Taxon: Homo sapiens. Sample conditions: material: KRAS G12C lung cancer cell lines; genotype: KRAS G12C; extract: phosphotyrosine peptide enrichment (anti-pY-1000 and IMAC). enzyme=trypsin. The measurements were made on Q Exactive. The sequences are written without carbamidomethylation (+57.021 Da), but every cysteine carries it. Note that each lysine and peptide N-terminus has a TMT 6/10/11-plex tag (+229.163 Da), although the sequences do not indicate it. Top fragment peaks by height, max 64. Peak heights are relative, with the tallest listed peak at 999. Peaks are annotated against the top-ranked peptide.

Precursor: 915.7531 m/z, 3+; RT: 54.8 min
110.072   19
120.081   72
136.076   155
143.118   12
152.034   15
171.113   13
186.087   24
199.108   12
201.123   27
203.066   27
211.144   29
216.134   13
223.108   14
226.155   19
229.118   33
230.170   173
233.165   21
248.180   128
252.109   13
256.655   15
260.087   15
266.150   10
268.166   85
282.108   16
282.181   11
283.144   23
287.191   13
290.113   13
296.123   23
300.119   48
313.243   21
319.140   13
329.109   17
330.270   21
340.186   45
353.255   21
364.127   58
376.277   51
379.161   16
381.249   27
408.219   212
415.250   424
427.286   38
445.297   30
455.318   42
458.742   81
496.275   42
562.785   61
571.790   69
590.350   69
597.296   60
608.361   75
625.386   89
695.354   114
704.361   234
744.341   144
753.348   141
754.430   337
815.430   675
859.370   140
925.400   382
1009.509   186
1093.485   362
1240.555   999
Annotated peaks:
mz,ion
376.277,y1 +K
815.430,y4 +PY(ph)V
408.219,y4(2+)
458.742,y5(2+) +T
571.790,y7(2+) +PE
753.348,y10(2+) +PVS(ph)
925.400,b6
1093.485,b8 +PA
1240.555,b9 +F
562.785,y7-H2O(2+)
704.361,y10-H3PO4(2+)
744.341,y10-H2O(2+)
171.113,internal TP-CO
199.108,internal TP
364.127,internal PVS(ph)
120.081,F immonium
136.076,Y immonium
230.170,tag ion
Peptide matches:
- ESMCSTPAFPVS(ph)PETPY(ph)VK - likely
- ESMCSTPAFPVSPET(ph)PY(ph)VK - unlikely
Species: Homo sapiens